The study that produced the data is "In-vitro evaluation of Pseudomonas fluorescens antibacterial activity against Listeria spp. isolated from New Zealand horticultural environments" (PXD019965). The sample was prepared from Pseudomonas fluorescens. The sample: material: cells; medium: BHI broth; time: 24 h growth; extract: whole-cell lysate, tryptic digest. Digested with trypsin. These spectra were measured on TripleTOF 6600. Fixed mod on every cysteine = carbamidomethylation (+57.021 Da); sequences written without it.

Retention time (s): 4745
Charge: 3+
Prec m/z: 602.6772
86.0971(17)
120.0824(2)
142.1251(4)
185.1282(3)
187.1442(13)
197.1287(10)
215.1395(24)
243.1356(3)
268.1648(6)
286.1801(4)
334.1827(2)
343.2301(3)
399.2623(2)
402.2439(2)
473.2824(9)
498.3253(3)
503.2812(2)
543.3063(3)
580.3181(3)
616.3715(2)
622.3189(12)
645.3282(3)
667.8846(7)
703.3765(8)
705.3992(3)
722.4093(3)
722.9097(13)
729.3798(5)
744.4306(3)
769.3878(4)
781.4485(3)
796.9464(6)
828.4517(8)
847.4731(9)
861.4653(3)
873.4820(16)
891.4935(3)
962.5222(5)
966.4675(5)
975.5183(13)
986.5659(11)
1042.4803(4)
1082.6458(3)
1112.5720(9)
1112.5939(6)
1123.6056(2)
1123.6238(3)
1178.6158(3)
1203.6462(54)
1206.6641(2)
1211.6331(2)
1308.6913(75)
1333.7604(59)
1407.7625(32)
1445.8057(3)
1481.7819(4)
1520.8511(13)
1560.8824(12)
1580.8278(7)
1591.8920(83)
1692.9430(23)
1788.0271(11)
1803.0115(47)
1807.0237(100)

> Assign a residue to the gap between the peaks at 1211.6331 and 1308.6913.
Delta = 97.0582; match: proline (P) (residue mass 97.0528).

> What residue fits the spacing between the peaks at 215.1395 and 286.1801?
Difference 71.0406, in line with alanine (A) (residue mass 71.0371).

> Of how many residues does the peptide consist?
The peptide is 17 residues long.

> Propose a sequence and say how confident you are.
LTAIVPVHFVGEEAPVK
How sure: 0.99
Alternatives: none close

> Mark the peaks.
86.10,immonium L/I
120.08,immonium F
185.13,internal-AI
187.14,a(2)
197.13,b(2)-H2O
215.14,b(2)
268.16,b(3)-H2O
286.18,b(3)
343.23,y(3)
399.26,b(4)
498.33,b(5)
543.31,y(5)
729.38,y(7)
828.45,y(8)
975.52,y(9)
1112.57,y(10)
1211.63,y(11)
1308.69,y(12)
1407.76,y(13)
1445.81,b(14)-H2O
1520.85,y(14)
1591.89,y(15)
1692.94,y(16)
Apparently also in the isolation window: EIVQPLHLGITEAGGLR [z=3] - b(2) 243.14, y(4) 402.24, y(5) 473.28, y(7) 703.38, y(9) 873.48, y(10) 986.57, y(11) 1123.62, y(13) 1333.76, y(15) 1560.88